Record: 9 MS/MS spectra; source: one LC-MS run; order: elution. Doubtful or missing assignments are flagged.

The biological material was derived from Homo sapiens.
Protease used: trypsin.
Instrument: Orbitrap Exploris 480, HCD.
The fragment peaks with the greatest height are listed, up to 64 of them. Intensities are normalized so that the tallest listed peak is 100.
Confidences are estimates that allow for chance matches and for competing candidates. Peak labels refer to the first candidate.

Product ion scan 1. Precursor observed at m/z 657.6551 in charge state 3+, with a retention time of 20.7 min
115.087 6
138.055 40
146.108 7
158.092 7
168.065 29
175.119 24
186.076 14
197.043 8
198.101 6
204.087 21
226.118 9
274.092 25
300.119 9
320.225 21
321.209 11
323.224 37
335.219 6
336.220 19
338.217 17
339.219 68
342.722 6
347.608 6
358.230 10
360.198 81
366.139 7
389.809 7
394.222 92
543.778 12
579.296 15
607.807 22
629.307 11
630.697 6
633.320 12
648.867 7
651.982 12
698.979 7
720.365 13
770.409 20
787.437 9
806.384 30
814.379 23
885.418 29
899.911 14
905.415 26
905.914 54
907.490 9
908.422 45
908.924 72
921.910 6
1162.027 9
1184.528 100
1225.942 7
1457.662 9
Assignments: 158.09 y1-NH3 | 175.12 y1 | 226.12 int(PQ) | 300.12 int(P(+15.99)GE) | 360.20 y3 | 394.22 b5^2+ | 543.78 b8^2+ | 579.30 b9^2+ | 607.81 b10^2+ | 651.98 p-NH3^3+ | 720.37 b12^2+ | 770.41 b5-NH3 | 787.44 b5 | 806.38 b14^2+ | 814.38 y8 | 885.42 y9 | 1184.53 y12
Proposed peptide: (+304.21)-GPRGDP(+15.99)GEAGPQGDQGR (possible, 40%); else none of these (possible, 60%)

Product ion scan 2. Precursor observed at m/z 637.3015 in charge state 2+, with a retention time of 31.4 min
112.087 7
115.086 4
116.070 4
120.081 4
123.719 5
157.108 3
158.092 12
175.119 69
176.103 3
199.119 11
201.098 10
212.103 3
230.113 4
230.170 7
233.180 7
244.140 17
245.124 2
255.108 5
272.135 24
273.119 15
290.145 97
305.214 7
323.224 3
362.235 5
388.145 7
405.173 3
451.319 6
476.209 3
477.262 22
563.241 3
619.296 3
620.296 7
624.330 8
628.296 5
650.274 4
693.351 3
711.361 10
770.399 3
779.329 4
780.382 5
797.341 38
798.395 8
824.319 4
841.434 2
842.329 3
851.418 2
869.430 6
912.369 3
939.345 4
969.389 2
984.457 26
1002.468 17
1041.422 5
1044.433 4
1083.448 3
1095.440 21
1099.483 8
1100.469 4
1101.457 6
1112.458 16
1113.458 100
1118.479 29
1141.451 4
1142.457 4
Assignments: 112.09 imm(R-NH3) | 120.08 imm(F) | 157.11 y1-H2O | 158.09 y1-NH3 | 175.12 y1 | 272.14 y2-H2O | 273.12 y2-NH3 | 290.15 y2 | 305.21 tag ion | 362.24 b1 | 388.15 y3-NH3 | 405.17 y3 | 476.21 y4 | 477.26 b2 | 563.24 y5 | 624.33 b3 | 628.30 p-H2O^2+ | 650.27 y6 | 693.35 b4-H2O | 711.36 b4 | 770.40 a5 | 779.33 y7-H2O | 780.38 b5-H2O | 797.34 y7 | 798.40 b5 | 841.43 a6 | 851.42 b6-H2O | 869.43 b6 | 912.37 y8 | 984.46 b7 | 1099.48 b8
Proposed peptide: (+304.21)-GDFSSAN(+0.98)N(+0.98)R (confident, 99%)

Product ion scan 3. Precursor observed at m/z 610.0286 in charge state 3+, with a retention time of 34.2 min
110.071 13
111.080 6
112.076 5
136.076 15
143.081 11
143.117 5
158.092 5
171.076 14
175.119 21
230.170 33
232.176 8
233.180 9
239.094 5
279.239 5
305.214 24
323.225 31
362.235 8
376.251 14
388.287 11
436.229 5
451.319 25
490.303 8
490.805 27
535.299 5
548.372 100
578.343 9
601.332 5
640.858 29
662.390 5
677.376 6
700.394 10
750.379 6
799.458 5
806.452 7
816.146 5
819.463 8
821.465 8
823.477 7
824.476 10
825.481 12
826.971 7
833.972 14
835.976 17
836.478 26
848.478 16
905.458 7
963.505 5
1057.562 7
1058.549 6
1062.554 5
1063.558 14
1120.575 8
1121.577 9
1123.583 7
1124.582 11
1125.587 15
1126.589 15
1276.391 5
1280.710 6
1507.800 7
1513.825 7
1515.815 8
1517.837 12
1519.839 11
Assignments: 305.21 tag ion | 376.25 b1 | 451.32 y1 | 490.81 b4^2+ | 548.37 y2 | 640.86 b7^2+ | 848.48 y5 | 963.51 y6 | 1280.71 b7
Proposed peptide: (+304.21)-AGK(+304.21)N(+0.98)QGDPK(+304.21) (confident, 98%)

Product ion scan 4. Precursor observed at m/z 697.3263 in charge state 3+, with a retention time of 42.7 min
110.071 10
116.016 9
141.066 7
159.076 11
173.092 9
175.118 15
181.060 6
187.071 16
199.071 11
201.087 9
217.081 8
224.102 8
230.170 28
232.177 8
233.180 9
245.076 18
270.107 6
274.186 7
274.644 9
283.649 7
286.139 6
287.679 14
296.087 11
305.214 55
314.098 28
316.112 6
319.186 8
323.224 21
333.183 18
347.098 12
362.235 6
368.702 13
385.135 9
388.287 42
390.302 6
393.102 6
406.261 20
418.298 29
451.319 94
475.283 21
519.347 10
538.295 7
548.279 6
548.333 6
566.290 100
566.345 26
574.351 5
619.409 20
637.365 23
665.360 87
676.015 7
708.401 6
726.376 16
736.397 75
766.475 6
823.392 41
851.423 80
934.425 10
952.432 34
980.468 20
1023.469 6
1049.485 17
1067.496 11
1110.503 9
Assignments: 141.07 int(SA-H2O) | 159.08 int(SA) | 173.09 int(AE-CO) | 187.07 int(AD) | 199.07 int(ES-H2O) | 201.09 int(AE) | 217.08 int(ES) | 245.08 int(DE) | 286.14 int(VAD) | 305.21 tag ion | 316.11 int(ADE) | 385.14 int(SAEN(-17.03)) | 406.26 b1 | 451.32 y1 | 538.30 a2 | 548.28 b2-H2O | 548.33 y2-H2O | 566.29 b2 | 566.35 y2 | 637.37 a3 | 665.36 b3 | 708.40 a4 | 726.38 y3 | 736.40 b4 | 823.39 y4 | 851.42 b5 | 934.43 y5-H2O | 952.43 y5 | 980.47 b6 | 1023.47 y6 | 1049.49 b7-H2O | 1067.50 b7 | 1110.50 y7
Proposed peptide: (+304.21)-TC(+57.02)VADESAEN(-17.03)C(+57.02)DK(+304.21) (likely, 75%); else none of these (unlikely, 25%)

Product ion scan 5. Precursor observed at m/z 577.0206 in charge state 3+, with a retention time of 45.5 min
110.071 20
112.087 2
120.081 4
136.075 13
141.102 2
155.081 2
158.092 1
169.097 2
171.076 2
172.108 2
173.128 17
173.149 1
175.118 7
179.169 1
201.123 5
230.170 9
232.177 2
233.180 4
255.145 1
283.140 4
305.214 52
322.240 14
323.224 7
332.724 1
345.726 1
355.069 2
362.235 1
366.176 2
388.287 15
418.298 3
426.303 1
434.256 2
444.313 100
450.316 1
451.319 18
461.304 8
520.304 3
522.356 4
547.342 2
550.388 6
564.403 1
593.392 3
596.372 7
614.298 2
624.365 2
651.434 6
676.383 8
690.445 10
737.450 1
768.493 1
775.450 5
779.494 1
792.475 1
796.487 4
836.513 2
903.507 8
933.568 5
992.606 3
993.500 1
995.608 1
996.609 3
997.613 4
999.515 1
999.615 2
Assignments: 136.08 imm(Y) | 173.13 a2 | 201.12 b2 | 305.21 tag ion | 451.32 y1 | 550.39 y2 | 651.43 y3 | 768.49 a4 | 779.49 y4 | 796.49 b4 | 836.51 y5 | 933.57 y6
Proposed peptide: SIYK(+304.21)PGQTVK(+304.21) (probable, 95%)

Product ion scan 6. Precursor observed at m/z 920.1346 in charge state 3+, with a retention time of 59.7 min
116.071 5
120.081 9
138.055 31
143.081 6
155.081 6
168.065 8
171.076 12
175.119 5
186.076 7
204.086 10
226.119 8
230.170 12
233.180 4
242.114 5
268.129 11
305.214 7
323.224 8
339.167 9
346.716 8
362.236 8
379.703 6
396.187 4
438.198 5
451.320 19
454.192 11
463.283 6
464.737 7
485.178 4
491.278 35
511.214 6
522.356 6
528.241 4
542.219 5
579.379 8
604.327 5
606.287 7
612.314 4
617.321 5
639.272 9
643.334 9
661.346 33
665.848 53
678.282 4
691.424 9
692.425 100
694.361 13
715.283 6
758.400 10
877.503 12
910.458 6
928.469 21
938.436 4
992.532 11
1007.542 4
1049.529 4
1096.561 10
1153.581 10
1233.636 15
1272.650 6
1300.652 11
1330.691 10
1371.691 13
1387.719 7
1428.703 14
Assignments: 120.08 imm(F) | 143.08 int(P(+15.99)G-CO) | 155.08 int(GP) | 171.08 int(P(+15.99)G) | 226.12 int(GPA) | 242.11 int(QP(+15.99)) | 268.13 int(P(+15.99)GP) | 305.21 tag ion | 339.17 int(P(+15.99)GPA) | 346.72 y4^2+ | 362.24 b1 | 396.19 int(P(+15.99)GPAG) | 438.20 int(P(+15.99)GPP(+15.99)G) | 451.32 y1 | 454.19 int(PP(+15.99)GAD) | 463.28 a2 | 491.28 b2 | 511.21 int(PP(+15.99)GADG) | 522.36 y2 | 542.22 int(P(+15.99)GADGQ) | 579.38 y3 | 604.33 b3 | 617.32 y10^2+ | 643.33 b4-H2O | 661.35 b4 | 665.85 y11^2+ | 692.43 y4 | 694.36 y12^2+ | 758.40 b5 | 877.50 y6 | 910.46 b7-H2O | 928.47 b7 | 992.53 y7 | 1049.53 y20^2+ | 1096.56 b9 | 1153.58 b10 | 1233.64 y10 | 1272.65 a11 | 1300.65 b11 | 1330.69 y11 | 1371.69 b12 | 1387.72 y12 | 1428.70 b13
Proposed peptide: (+304.21)-GEP(+15.99)GPP(+15.99)GPAGFAGPP(+15.99)GADGQP(+15.99)GAK(+304.21) (likely, 75%); else none of these (unlikely, 25%)

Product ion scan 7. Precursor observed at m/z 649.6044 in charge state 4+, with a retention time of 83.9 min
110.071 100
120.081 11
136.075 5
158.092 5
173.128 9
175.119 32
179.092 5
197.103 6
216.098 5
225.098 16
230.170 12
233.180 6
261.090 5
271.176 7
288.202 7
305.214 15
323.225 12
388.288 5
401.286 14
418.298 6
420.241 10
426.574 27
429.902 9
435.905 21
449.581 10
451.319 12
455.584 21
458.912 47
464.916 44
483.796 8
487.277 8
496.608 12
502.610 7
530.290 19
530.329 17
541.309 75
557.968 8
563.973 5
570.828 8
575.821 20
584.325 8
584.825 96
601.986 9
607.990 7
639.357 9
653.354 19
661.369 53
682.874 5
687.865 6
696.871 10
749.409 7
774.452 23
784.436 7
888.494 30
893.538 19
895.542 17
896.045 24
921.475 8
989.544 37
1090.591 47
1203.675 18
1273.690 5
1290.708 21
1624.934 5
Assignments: 110.07 imm(H) | 158.09 y1-NH3 | 175.12 y1 | 197.10 int(SH-CO) | 216.10 int(TN) | 225.10 int(SH) | 261.09 int(ME) | 271.18 y2-NH3 | 288.20 y2 | 305.21 tag ion | 401.29 y3 | 420.24 b1 | 435.91 b6^3+ | 464.92 b7^3+ | 483.80 b3^2+ | 502.61 b8^3+ | 530.33 y4 | 541.31 b4^2+ | 575.82 b5-H2O^2+ | 584.83 b5^2+ | 607.99 b11^3+ | 653.35 b6^2+ | 661.37 y5 | 687.87 b7-H2O^2+ | 696.87 b7^2+ | 749.41 int(NK(+304.21)DS) | 774.45 y6 | 888.49 y7 | 989.54 y8 | 1090.59 y9 | 1203.68 y10 | 1273.69 y11-NH3 | 1290.71 y11
Proposed peptide: (+304.21)-N(+0.98)NK(+304.21)DSHSLTTNIMEILR (probable, 85%); else (+304.21)-NN(+0.98)K(+304.21)DSHSLTTNIMEILR (unlikely, 10%)
Too few site-determining ions to place the modification firmly.

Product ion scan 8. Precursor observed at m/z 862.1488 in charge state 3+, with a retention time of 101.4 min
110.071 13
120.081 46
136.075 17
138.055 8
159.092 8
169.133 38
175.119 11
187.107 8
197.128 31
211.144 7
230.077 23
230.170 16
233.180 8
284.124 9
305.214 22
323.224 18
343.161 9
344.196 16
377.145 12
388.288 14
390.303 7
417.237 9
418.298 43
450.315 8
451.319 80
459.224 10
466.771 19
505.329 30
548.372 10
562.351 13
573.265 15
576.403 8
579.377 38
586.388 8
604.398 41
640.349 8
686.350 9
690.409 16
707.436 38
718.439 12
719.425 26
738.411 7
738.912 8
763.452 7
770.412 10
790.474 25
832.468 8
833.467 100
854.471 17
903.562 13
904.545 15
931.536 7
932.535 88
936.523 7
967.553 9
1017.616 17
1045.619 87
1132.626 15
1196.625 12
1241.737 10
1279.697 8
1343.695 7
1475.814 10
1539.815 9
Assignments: 120.08 imm(F) | 169.13 int(PV-CO) | 187.11 int(SV) | 197.13 int(PV) | 211.14 int(LP) | 230.08 int(NN(+0.98)) | 305.21 tag ion | 343.16 int(DNL) | 344.20 int(PVF) | 377.15 int(FDN) | 390.30 a1 | 418.30 b1 | 451.32 y1 | 459.22 int(PVFD) | 505.33 b2 | 562.35 y2-NH3 | 573.27 int(PVFDN) | 576.40 a3 | 579.38 y2 | 586.39 b3-H2O | 604.40 b3 | 686.35 int(PVFDNL) | 690.41 y3-NH3 | 707.44 y3 | 718.44 b4 | 738.41 y10-CH4SO^2+ | 738.91 y10-CH4SO^2+ 13C | 770.41 y10^2+ | 790.47 y4-CH4SO | 833.47 b5 | 854.47 y4 | 903.56 y5-CH4SO | 904.55 a6 | 932.54 b6 | 967.55 y5 | 1045.62 b7 | 1132.63 y7-CH4SO | 1196.63 y7 | 1241.74 b9 | 1279.70 y8-CH4SO | 1343.70 y8 | 1475.81 y10-CH4SO | 1539.82 y10
Proposed peptide: (+304.21)-ISVNN(+0.98)VLPVFDNLM(+15.99)QQK(+304.21) (possible, 55%); else (+304.21)-ISVN(+0.98)NVLPVFDNLM(+15.99)QQK(+304.21) (possible, 40%)
Too few site-determining ions to place the modification firmly.

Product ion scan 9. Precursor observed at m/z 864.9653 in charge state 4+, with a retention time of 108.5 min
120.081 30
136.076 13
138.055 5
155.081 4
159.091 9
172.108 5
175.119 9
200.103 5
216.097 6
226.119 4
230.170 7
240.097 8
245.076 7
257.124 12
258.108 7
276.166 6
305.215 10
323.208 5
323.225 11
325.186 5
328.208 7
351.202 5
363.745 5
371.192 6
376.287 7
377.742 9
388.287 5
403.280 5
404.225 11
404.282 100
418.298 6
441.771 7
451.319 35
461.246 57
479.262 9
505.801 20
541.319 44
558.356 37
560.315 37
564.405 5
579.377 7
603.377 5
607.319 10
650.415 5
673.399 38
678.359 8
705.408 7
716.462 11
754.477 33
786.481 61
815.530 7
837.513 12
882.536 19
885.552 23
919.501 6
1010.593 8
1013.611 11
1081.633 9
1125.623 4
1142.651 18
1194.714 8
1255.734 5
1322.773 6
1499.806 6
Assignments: 155.08 int(PG) | 172.11 int(QA-CO) | 175.12 y1 | 200.10 int(QA) | 216.10 int(QS) | 240.10 int(EQ-H2O) | 245.08 int(DE) | 257.12 int(QQ) | 258.11 int(EQ) | 276.17 y2 | 305.22 tag ion | 325.19 int(PVQ) | 351.20 int(PGPV) | 371.19 int(IEQ) | 376.29 a1 | 404.23 y4 | 404.28 b1 | 461.25 y5 | 479.26 int(PGPVQ) | 558.36 b3 | 560.32 y6 | 607.32 int(PGPVQQ) | 673.40 y7 | 754.48 b5 | 786.48 y8 | 882.54 b6 | 885.55 y9 | 1010.59 b7 | 1013.61 y10 | 1081.63 b8 | 1125.62 y11-NH3 | 1142.65 y11 | 1194.71 b9 | 1255.73 y12 | 1322.77 b10 | 1499.81 y14
Proposed peptide: (+304.21)-VPGPVQQALQSAEM(+15.99)SLDEIEQVILVGGATR as its M+1 isotope (confident, 99%)